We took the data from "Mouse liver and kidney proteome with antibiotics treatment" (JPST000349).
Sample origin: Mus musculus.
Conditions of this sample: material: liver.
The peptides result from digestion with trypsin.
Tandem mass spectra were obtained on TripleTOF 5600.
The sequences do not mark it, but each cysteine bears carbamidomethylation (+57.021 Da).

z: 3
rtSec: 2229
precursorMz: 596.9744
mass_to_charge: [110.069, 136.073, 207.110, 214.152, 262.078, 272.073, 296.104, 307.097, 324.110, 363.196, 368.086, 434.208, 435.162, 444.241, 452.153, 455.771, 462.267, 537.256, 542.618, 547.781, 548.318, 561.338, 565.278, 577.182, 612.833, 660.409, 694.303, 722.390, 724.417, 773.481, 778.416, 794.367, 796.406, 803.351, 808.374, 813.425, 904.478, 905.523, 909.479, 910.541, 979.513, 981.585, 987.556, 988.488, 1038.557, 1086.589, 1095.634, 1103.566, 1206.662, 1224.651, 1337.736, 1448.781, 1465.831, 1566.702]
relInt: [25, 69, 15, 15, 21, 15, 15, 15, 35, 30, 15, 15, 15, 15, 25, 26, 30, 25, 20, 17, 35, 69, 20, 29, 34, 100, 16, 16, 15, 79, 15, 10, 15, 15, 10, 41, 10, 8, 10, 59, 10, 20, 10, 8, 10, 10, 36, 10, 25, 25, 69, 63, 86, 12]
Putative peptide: YCQLENAHLVVVTSR
ID confidence: confident, 99%
Competing matches: none close
Modifications: only the fixed ones
Theoretical neutral mass: 1787.8989 Da
Precursor mass error: +1.4 ppm
Share of listed intensity explained: 68%
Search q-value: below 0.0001
Protein's organism: Mus musculus
Stretches of unproven order: T13-R15
Interpreted peaks: 660.41 y6, 1465.83 y13, 773.48 y7, 1337.74 y12, 136.07 immonium Y, 561.34 y5, 1448.78 y13-NH3, 910.54 y8, 813.43 y14++, 1095.63 y10, 548.32 y10++, 612.83 y11++, 363.20 y3, 462.27 y4, 455.77 y8++, 1206.66 y11-H2O, 110.07 immonium H, 452.15 b3, 1224.65 y11, 542.62 y14+++, 981.59 y9, 296.10 a2, 724.42 y13-H2O++